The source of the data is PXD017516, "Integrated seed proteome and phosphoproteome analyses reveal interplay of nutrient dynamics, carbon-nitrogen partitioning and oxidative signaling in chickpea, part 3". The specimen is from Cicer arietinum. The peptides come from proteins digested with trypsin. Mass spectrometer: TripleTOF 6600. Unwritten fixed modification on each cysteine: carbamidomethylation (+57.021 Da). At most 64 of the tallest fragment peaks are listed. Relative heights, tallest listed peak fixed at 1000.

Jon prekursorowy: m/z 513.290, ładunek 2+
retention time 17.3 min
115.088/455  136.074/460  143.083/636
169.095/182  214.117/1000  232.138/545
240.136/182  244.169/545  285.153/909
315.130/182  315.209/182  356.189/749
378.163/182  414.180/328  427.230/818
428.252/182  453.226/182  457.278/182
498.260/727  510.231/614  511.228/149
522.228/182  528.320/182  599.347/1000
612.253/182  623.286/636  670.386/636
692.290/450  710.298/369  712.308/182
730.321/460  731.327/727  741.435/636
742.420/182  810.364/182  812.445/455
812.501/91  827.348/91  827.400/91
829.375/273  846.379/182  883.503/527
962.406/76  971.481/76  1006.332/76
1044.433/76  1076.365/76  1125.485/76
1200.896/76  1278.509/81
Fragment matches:
115.088: a2
143.083: b2
214.117: b3
240.136: int. AAP
244.169: y2
285.153: b4
315.209: y3
356.189: b5
427.230: b6
457.278: y5
498.260: b7
528.320: y6
599.347: y7
670.386: y8
741.435: y9
883.503: y11
Hits: {"AAAAAAAAAAAPK": "confident"}
Share of listed intensity explained: 53%; Backbone bonds with an ion: 9 of 12